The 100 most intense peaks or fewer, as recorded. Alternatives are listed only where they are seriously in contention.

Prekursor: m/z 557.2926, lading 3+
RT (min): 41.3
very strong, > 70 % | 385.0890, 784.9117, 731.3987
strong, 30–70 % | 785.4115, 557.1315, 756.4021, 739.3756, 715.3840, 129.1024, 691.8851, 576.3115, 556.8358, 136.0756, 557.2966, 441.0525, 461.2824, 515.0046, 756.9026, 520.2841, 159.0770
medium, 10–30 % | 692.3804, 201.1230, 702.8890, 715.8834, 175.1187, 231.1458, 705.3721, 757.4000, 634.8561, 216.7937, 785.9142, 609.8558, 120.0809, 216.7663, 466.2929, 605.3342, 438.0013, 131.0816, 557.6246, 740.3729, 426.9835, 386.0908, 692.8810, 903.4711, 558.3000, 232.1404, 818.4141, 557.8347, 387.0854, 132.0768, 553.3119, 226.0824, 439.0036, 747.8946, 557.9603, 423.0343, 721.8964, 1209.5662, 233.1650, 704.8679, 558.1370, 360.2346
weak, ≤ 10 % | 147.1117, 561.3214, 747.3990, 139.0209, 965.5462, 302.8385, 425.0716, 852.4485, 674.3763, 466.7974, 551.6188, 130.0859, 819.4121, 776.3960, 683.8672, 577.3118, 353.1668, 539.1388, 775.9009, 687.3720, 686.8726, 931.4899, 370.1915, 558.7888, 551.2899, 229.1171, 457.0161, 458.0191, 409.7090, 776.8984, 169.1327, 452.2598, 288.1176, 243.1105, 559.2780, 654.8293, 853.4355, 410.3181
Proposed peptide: TGENFRLIYDTKGR
Certainty: firm
Precursor error: -1.4 ppm
Intensity explained: 46%
Bonds covered: 13 of 13
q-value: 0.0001
Source protein: Small ribosomal subunit protein eS4 (Rps4x, P62702)
Protein positions: 95-108
Protein's organism: Mus musculus
Observed mass: 1668.856 Da
Order taken from the database: none
Fragment assignments: 120.08 is Imm-F, 131.08 is a2, 136.08 is Imm-Y, 159.08 is b2, 175.12 is y1, 231.15 is y4^2, 232.14 is y2, 288.12 is b3, 353.17 is b6^2, 360.23 is y3, 370.19 is y6^2, 409.71 is b7^2, 461.28 is y4, 551.29 is prec-H2O^3, 551.62 is prec-NH3^3, 557.30 is prec^3, 559.28 is y5-NH3, 561.32 is y9^2, 576.31 is y5, 577.31 is y5 M+1, 634.86 is y10^2, 691.89 is y11^2, 692.38 is y11^2 M+1, 692.88 is y11^2 M+2, 739.38 is y6, 740.37 is y6 M+1, 747.40 is y12-H2O^2, 747.89 is y12-NH3^2, 756.40 is y12^2, 756.90 is y12^2 M+1, 757.40 is y12^2 M+2, 775.90 is y13-H2O^2, 776.40 is y13-NH3^2, 776.90 is y13-NH3^2 M+1, 784.91 is y13^2, 785.41 is y13^2 M+1, 785.91 is y13^2 M+2, 818.41 is b7, 819.41 is b7 M+1, 852.45 is y7, 931.49 is b8, 965.55 is y8, 1209.57 is b10

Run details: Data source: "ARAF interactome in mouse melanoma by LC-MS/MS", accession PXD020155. The sample was prepared from Mus musculus. The sample: strain: NRAS-mutated mouse melanoma cells; material: cultured melanoma cells; medium: HAM F-12 with 10% fetal bovine serum; extract: anti-ARAF immunoprecipitation, on-bead tryptic digest. The peptides result from digestion with trypsin. The instrument was Q Exactive HF-X, and the fragmentation method was HCD.